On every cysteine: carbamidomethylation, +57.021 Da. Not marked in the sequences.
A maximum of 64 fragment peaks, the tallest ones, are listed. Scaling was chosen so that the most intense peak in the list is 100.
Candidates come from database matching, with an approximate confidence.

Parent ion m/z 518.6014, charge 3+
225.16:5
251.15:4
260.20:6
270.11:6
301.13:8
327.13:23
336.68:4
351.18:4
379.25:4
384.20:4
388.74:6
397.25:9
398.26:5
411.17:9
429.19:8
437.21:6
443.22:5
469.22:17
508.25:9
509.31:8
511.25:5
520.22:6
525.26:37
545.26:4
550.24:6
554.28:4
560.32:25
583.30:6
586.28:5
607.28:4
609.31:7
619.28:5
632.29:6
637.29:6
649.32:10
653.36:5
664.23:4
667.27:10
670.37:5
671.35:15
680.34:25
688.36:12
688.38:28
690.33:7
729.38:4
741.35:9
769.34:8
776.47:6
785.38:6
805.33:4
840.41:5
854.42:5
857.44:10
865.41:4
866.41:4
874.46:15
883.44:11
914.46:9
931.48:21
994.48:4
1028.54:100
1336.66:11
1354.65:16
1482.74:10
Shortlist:
1) AKGPGDPGWQYHLK (0.99)
PTMs: none
Precursor error: +2.4 ppm
Explained intensity: 61%
Cleavages seen: 10 of 13
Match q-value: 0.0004
Precursor neutral mass: 1552.782 Da
Order not shown by the fragments: P4-D6, L13-K14
Annotated peaks: 251.15 (int HL), 260.20 (y2), 270.11 (int PGD), 301.13 (int YH), 327.13 (int GPGD), 397.25 (y3), 429.19 (int QYH), 469.22 (int PGWQ), 508.25 (b6-H2O), 560.32 (y4), 649.32 (y11^2), 671.35 (y5-NH3), 680.34 (b8), 688.38 (y5), 769.34 (int PGWQYH), 857.44 (y6-NH3), 866.41 (b9), 874.46 (y6), 914.46 (y7-NH3), 931.48 (y7), 994.48 (b10), 1028.54 (y8), 1336.66 (y12-H2O), 1354.65 (y12), 1482.74 (y13)

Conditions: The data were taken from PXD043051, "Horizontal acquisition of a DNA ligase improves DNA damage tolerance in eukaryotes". In terms of species, the sample is from Adineta vaga. Experimental condition: material: whole animal soluble protein extract. Digestion was done with trypsin. Note that the instrument was timsTOF Pro.